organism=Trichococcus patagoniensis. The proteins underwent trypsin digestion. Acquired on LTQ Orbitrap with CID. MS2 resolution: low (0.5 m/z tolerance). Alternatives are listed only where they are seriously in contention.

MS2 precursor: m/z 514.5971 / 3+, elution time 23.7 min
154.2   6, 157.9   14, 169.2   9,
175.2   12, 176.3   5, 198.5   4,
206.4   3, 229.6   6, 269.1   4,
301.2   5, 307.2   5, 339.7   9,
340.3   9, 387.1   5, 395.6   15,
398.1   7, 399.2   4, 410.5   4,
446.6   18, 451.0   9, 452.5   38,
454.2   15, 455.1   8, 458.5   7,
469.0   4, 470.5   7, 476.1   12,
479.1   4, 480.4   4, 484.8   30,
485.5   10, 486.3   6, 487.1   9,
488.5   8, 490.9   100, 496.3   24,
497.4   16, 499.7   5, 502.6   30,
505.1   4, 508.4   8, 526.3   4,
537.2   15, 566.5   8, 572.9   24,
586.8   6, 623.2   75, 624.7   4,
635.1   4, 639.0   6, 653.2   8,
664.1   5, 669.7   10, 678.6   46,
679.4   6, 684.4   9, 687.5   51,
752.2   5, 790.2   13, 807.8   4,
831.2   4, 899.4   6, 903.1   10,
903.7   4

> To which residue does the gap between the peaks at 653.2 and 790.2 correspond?
The separation is 137.0, consistent with histidine (H) at residue mass 137.1.

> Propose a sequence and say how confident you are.
1. APQTAGIIHSDFER	high, 99%

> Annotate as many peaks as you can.
175.2 is y1 | 653.2 is y5 | 790.2 is y6 | 452.5 is y7^2 | 339.7 is y8^3 | 572.9 is y10^2 | 623.2 is y11^2 | 687.5 is y12^2 | 490.9 is y13^3 | 169.2 is b2 | 398.1 is b4 | 526.3 is b6 | 684.4 is b13^2 | 269.1 is a3 | 537.2 is y9^2 or b11-H2O^2

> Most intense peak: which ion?
m/z 490.9 is labelled y13^3, which refers to the last 13 residues (PQTAGIIHSDFER), charge 3+.

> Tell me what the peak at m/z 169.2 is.
mz=169.2; ion=b2; description=the first 2 residues (AP), charge 1+

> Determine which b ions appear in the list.
b2, b4, b6 and b13.

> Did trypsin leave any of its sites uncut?
None present.